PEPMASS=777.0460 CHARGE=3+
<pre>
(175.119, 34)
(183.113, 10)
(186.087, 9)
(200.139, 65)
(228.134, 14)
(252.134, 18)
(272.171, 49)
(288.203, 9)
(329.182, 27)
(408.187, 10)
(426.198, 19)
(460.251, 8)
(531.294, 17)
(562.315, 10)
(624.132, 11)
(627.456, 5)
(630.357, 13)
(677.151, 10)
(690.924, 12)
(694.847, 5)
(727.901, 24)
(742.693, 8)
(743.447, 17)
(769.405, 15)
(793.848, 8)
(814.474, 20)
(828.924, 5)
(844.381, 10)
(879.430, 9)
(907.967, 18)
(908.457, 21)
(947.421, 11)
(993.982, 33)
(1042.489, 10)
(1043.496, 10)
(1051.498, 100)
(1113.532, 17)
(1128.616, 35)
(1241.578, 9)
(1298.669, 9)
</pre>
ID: NIDD(cam)GTSDRPYSHALVAGIDR
Probability correct: 0.70
Peak assignments:
y1: 175.12
a2: 200.14
b2: 228.13
y4: 460.25
y5: 531.29
y6: 630.36
y13++: 727.90
y7: 743.45
b14++: 793.85
y8: 814.47
y15++: 828.92
y17++: 907.97
y18++: 993.98
y19-H2O++: 1042.49
y19++: 1051.50
y12: 1298.67

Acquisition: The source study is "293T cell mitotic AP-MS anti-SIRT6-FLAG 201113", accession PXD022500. Species of origin: Homo sapiens. The sample: strain: HEK293T; material: cells; treatment: paclitaxel (mitotic arrest); time: mitosis; medium: DMEM with 10% fetal bovine serum; extract: anti-FLAG immunoprecipitation, in-gel digest. Protein digestion was performed with trypsin. Which instrument and fragmentation? Q Exactive HF and HCD.